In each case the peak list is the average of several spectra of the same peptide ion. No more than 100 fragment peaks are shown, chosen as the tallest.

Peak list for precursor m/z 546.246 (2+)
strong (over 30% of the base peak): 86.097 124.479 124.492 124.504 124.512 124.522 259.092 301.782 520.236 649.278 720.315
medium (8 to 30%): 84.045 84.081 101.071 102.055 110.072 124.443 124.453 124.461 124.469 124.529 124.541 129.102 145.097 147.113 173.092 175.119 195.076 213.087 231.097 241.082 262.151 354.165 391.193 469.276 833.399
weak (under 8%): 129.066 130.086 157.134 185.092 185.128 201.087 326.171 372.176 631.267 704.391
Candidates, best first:
  EELAEEESR [secure, 99%]
PTMs: none
Bonds covered: 7 of 8
Protein match: Putative inorganic phosphate export protein YjbB (yjbB, P0AF43)
Protein's organism: Escherichia coli
Fragment matches: 175.119 y1; 262.151 y2; 391.193 y3; 520.236 y4; 649.278 y5; 720.315 y6; 833.399 y7; 259.092 b2; 372.176 b3; 631.267 y5-H2O; 241.082 b2-H2O; 354.165 b3-H2O; 102.055 a1; 231.097 a2; 157.134 internal LA-CO; 173.092 internal AE-CO; 185.128 internal LA; 201.087 internal AE; 84.045 immonium E-H2O; 86.097 immonium L/I

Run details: This sample is of Escherichia coli origin. Precursor fragmentation: HCD.